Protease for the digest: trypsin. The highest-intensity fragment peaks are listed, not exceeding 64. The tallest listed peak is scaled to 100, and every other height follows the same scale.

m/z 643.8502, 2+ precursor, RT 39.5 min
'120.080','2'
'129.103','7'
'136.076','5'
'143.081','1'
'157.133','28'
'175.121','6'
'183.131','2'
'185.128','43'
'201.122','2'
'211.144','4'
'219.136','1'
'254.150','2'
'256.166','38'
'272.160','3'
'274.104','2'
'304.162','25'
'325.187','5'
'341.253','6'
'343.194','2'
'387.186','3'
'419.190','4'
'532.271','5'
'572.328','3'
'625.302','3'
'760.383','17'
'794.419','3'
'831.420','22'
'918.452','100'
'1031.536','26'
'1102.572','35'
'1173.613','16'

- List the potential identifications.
  IAAISADLIDER
Est. probability: 99%

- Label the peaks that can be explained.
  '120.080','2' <?>
'129.103','7' <?>
'136.076','5' <?>
'143.081','1' <int. AA>
'157.133','28' <a2>
'175.121','6' <y1>
'183.131','2' <?>
'185.128','43' <b2>
'201.122','2' <int. IS>
'211.144','4' <?>
'219.136','1' <?>
'254.150','2' <int. AIS-H2O>
'256.166','38' <b3>
'272.160','3' <int. AIS>
'274.104','2' <int. SAD>
'304.162','25' <y2>
'325.187','5' <?>
'341.253','6' <?>
'343.194','2' <?>
'387.186','3' <int. ISAD>
'419.190','4' <y3>
'532.271','5' <y4>
'572.328','3' <?>
'625.302','3' <?>
'760.383','17' <y6>
'794.419','3' <?>
'831.420','22' <y7>
'918.452','100' <y8>
'1031.536','26' <y9>
'1102.572','35' <y10>
'1173.613','16' <y11>

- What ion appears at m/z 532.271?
  The ion y4 accounts for m/z 532.271: the last 4 residues (IDER), charge 1+.

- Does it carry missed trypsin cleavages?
  No.